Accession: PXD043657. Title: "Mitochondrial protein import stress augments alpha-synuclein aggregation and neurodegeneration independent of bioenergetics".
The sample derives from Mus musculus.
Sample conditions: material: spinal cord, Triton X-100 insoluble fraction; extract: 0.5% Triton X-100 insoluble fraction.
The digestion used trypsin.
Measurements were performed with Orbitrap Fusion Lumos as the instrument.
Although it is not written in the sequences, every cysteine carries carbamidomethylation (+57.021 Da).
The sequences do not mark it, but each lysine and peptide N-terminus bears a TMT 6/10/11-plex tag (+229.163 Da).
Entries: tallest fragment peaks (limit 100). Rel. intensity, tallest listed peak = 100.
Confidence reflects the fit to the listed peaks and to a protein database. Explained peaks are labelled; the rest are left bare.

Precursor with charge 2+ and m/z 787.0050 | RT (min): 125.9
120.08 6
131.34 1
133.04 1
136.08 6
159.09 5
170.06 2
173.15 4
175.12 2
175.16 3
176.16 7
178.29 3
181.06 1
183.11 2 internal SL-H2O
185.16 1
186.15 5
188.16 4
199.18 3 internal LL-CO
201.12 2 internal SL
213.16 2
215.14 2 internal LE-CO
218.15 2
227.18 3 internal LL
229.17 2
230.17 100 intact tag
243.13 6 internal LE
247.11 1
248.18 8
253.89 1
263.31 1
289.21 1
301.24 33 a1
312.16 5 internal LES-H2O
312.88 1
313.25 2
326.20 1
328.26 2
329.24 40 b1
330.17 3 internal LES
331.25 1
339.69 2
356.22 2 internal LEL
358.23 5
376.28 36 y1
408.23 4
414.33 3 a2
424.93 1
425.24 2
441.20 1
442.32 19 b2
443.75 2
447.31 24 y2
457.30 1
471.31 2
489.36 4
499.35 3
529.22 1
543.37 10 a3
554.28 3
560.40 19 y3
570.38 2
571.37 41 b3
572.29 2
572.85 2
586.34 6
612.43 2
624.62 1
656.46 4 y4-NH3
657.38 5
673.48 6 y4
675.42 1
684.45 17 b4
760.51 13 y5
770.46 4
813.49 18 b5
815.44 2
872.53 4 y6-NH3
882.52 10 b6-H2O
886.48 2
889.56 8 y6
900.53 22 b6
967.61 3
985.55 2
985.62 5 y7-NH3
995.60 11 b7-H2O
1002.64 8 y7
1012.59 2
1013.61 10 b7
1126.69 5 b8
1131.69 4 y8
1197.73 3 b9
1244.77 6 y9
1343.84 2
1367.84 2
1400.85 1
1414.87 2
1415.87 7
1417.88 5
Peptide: VLELESLLAK
Probability: 99%
Mods: only the fixed ones
Monoisotopic mass: 1571.9904 Da
Intensity explained: 75%
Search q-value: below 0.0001
Protein: Hamartin (Tsc1, Q9EP53)
Species: Mus musculus
Observed mass: 1571.995 Da
Probably mixed in: QLDALLEALK (2+, m/z 786.50): 471.31 = b2, 489.36 = y2, 586.34 = b3, 657.38 = b4, 770.46 = b5, 1012.59 = b7